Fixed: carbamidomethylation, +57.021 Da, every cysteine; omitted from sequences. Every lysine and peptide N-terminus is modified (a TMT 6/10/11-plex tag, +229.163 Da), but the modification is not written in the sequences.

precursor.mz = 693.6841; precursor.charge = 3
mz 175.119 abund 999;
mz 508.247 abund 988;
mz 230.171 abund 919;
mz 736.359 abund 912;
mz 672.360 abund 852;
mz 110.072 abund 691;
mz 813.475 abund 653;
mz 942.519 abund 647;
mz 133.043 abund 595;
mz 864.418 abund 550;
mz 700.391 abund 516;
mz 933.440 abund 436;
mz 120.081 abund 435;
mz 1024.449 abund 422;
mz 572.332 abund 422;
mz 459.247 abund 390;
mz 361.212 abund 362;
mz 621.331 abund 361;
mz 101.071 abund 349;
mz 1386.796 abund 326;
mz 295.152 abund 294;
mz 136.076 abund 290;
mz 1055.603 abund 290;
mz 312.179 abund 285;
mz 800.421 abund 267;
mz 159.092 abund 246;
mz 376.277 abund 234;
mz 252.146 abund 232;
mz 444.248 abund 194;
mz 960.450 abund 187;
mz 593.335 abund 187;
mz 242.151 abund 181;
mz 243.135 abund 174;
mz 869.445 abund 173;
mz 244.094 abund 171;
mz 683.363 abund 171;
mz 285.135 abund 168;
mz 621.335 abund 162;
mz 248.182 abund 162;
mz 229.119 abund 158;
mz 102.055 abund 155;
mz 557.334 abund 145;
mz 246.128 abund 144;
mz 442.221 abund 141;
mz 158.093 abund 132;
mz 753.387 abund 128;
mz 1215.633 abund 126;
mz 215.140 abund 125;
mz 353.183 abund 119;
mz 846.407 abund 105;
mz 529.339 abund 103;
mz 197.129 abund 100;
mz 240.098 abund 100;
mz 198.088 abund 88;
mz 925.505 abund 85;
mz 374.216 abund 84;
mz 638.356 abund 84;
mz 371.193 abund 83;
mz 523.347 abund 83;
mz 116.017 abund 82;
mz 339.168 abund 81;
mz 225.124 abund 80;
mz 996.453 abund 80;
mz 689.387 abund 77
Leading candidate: MM(ox)LDQCLELQLFHR
How sure: firm, 98%
Modifications: oxidation on M2
Chemical formula: C87[13C]4H148N23[15N]O25S3
Calculated monoisotopic mass: 2078.0314 Da
Explained intensity: 81%
Backbone bonds with an ion: 13 of 13
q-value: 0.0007
Protein match: Spectrin alpha chain, non-erythrocytic 1 (SPTAN1, Q13813)
Protein positions: 1439-1452
Organism: Homo sapiens
Residues whose order the peaks leave open: none
Ions assigned:
| m/z | ion |
|---|---|
| 175.119 | y1 |
| 312.179 | y2 |
| 459.247 | y3 |
| 572.332 | y4 |
| 700.391 | y5 |
| 813.475 | y6 |
| 942.519 | y7 |
| 1055.603 | y8 |
| 1215.633 | y9 |
| 361.212 | b1 |
| 508.247 | b2 |
| 621.331 | b3 |
| 736.359 | b4 |
| 864.418 | b5 |
| 1024.449 | b6 |
| 158.093 | y1-NH3 |
| 295.152 | y2-NH3 |
| 442.221 | y3-NH3 |
| 683.363 | y5-NH3 |
| 444.248 | b2-CH4SO |
| 557.334 | b3-CH4SO |
| 672.360 | b4-CH4SO |
| 800.421 | b5-CH4SO |
| 846.407 | b5-H2O |
| 960.450 | b6-CH4SO |
| 593.335 | a3 |
| 996.453 | a6 |
| 215.140 | internal LE-CO |
| 225.124 | internal LE-H2O |
| 229.119 | internal LD |
| 242.151 | internal LQ |
| 243.135 | internal LE |
| 244.094 | internal DQ |
| 285.135 | internal FH |
| 353.183 | internal ELQ-H2O |
| 371.193 | internal ELQ |
| 101.071 | imm. Q |
| 102.055 | imm. E |
| 110.072 | imm. H |
| 120.081 | imm. F |
| 133.043 | imm. C(cam) |
| 230.171 | cleaved tag |

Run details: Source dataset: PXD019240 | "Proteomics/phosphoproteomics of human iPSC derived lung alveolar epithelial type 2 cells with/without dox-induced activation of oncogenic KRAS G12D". Organism: Homo sapiens. Recorded for this sample: strain: iPSC line with NKX2-1 GFP and SFTPC tdTomato reporters; material: iPSC-derived alveolar epithelial type 2 cells; genotype: doxycycline-inducible KRAS G12D in AAVS1; extract: whole proteome; tmt mix: doxycycline vs vehicle. Cleavage enzyme: trypsin. Which instrument? Q Exactive HF-X. Fragments with a clear isotope pattern were recalculated as singly charged ions.